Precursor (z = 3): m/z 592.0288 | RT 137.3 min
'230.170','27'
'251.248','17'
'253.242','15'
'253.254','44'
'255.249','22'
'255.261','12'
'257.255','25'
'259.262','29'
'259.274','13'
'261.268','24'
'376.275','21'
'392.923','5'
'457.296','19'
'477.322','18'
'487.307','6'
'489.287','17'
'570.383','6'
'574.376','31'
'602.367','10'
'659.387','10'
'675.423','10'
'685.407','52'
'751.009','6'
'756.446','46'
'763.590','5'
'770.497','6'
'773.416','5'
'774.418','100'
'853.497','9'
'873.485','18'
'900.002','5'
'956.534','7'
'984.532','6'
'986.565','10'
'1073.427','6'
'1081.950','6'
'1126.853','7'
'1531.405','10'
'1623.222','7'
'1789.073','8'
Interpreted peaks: 376.275 (y1), 477.322 (y2), 574.376 (y3), 675.423 (y4), 489.287 (b3), 602.367 (b4), 659.387 (b5), 774.418 (b6), 873.485 (b7), 986.565 (b8), 770.497 (y5-H2O), 685.407 (y11-NH3^2), 230.170 (cleaved tag)
Plausible peptides:
#1 [TMT6plex]-GTTLGDVLLTPTK[TMT6plex]: secure, 99%
Modified residues: a TMT 6/10/11-plex tag on the N-terminus and a TMT 6/10/11-plex tag on K13
Formula: C74[13C]8H142N16[15N]2O24
Calculated mass: 1773.0653 Da
Matched intensity: 47%
Cleavages seen: 10 of 12
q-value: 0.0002
Measured neutral mass: 1773.065 Da

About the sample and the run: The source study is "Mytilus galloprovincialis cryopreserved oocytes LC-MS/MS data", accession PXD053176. The sample comes from Mytilus galloprovincialis. The sample: material: oocytes; multiplexed conditions: seawater control, DMSO 1.5 M, ethylene glycol 1.5 M, each cryoprotectant with flash freezing or monitored slow freezing; fraction: 6. Enzymatic digestion was performed using trypsin. Measurements were performed with LTQ Orbitrap Elite as the instrument.